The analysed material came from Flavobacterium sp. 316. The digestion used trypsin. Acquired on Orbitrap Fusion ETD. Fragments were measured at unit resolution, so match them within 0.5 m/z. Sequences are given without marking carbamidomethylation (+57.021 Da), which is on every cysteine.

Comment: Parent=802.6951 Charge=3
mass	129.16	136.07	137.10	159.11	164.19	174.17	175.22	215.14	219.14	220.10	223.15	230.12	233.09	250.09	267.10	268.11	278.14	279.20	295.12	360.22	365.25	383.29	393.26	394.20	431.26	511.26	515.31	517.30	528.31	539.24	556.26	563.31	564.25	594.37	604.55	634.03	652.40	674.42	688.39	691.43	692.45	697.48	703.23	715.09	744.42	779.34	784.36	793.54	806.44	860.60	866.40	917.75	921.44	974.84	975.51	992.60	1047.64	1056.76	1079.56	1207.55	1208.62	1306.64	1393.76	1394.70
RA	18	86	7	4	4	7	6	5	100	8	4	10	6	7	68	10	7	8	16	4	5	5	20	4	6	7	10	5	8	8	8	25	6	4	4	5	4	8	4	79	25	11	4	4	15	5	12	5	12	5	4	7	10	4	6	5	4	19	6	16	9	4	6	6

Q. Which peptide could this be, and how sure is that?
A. YMYDNYYSVGTKDDPYAGRK
Conf.: secure
Also possible: n/a

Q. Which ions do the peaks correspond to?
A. 129.16 -> y(1)-H2O | 136.07 -> Imm-Y | 267.10 -> a(2) | 295.12 -> b(2) | 360.22 -> y(3) | 431.26 -> y(4) | 594.37 -> y(5) | 604.55 -> y(11)(2+) | 674.42 -> y(6)-NH3 | 688.39 -> y(13)-H2O(2+) | 691.43 -> y(6) | 692.45 -> y(6) M+1 | 697.48 -> y(13)(2+) | 806.44 -> y(7) | 860.60 -> y(15)(2+) | 917.75 -> y(16)(2+) | 921.44 -> y(8) | 1056.76 -> y(18)(2+) | 1207.55 -> y(11) | 1208.62 -> y(11) M+1 | 1306.64 -> y(12) | 1393.76 -> y(13) | 1394.70 -> y(13) M+1

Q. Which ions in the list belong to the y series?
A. y3, y4, y5, y6, y7, y8, y11, y12, y13, y15, y16 and y18.